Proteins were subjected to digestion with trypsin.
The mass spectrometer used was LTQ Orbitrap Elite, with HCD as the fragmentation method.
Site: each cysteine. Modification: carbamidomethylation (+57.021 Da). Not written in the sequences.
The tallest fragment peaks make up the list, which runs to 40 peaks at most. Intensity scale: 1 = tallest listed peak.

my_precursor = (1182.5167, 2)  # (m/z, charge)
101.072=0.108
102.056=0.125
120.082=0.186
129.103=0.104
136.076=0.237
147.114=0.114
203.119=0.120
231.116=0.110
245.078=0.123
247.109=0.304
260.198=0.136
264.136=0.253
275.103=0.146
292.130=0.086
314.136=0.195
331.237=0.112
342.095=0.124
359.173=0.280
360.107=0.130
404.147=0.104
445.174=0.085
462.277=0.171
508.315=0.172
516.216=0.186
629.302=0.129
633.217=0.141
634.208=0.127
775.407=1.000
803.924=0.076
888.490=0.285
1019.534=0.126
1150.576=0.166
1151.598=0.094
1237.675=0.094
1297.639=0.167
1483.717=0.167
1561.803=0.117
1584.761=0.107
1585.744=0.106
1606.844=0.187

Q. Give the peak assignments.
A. a1 101.072, E immonium 102.056, F immonium 120.082, y1-H2O 129.103, Y immonium 136.076, y1 147.114, internal-ED 245.078, y2 260.198, a2 264.136, b2-NH3 275.103, b2 292.130, internal-PTD 314.136, y3 331.237, internal-EDD-H2O 342.095, internal-EDD 360.107, b3-NH3 404.147, y4 462.277, internal-PTDMA 516.216, internal-PTDMAL 629.302, b5-H2O 633.217, b5-NH3 634.208, y7 775.407, y8 888.490, y9 1019.534, y10 1150.576, y11 1297.639, y13 1483.717, y14 1584.761

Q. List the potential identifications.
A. QYEDDETGEFMMLPTDMALK
Assignment confidence: very strong

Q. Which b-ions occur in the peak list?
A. b2.

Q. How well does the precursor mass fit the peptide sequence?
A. Error +7.7 ppm vs. calculated m/z 1182.5076.

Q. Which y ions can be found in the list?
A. y1, y2, y3, y4, y7, y8, y9, y10, y11, y13 and y14.